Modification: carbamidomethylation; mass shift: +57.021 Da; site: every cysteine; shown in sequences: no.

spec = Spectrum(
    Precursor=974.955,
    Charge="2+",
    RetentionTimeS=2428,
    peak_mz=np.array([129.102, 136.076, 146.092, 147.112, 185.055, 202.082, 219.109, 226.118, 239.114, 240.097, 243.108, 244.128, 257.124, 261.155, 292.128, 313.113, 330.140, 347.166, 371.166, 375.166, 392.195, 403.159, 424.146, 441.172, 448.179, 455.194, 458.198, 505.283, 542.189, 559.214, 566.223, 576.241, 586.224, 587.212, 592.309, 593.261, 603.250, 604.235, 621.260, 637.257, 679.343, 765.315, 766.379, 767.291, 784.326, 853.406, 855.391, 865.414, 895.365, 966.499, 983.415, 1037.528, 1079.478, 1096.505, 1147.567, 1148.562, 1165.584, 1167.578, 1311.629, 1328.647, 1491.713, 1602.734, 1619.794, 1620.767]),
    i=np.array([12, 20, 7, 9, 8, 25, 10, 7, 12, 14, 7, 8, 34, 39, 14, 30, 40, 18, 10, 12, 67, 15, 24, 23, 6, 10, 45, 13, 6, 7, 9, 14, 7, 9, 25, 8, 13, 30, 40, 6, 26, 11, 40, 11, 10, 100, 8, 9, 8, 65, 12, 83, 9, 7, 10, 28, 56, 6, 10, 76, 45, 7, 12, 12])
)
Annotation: 147.112: y(1) | 261.155: y(2) | 392.195: y(3) | 505.283: y(4) | 592.309: y(5) | 679.343: y(6) | 766.379: y(7) | 853.406: y(8) | 966.499: y(9) | 1037.528: y(10) | 1165.584: y(11) | 1328.647: y(12) | 1491.713: y(13) | 202.082: b(2) | 330.140: b(3) | 458.198: b(4) | 621.260: b(5) | 784.326: b(6) | 983.415: b(8) | 1096.505: b(9) | 129.102: y(1)-18 | 244.128: y(2)-17 | 375.166: y(3)-17 | 1147.567: y(11)-18 | 1148.562: y(11)-17 | 1311.629: y(12)-17 | 1602.734: y(14)-17 | 865.414: y(15)-18^2+ | 185.055: b(2)-17 | 313.113: b(3)-17 | 441.172: b(4)-17 | 603.250: b(5)-18 | 604.235: b(5)-17 | 767.291: b(6)-17 | 1079.478: b(9)-17 | 243.108: internal NQ | 257.124: internal QQ | 292.128: internal QY | 371.166: internal NQQ | 455.194: internal QYY | 136.076: Y immonium
Peptide call: SNQQYYQALSSSSIMNK
Match probability: 99%
Modifications: none; Theoretical neutral mass: 1947.8996 Da; Matched intensity: 83%; Bond coverage: 15 of 16; From protein: Tropomodulin-1 (TMOD1, P28289); Order not fixed by the main ion series: S1-N2

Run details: The sample was sourced from Homo sapiens. Which fragmentation method? HCD.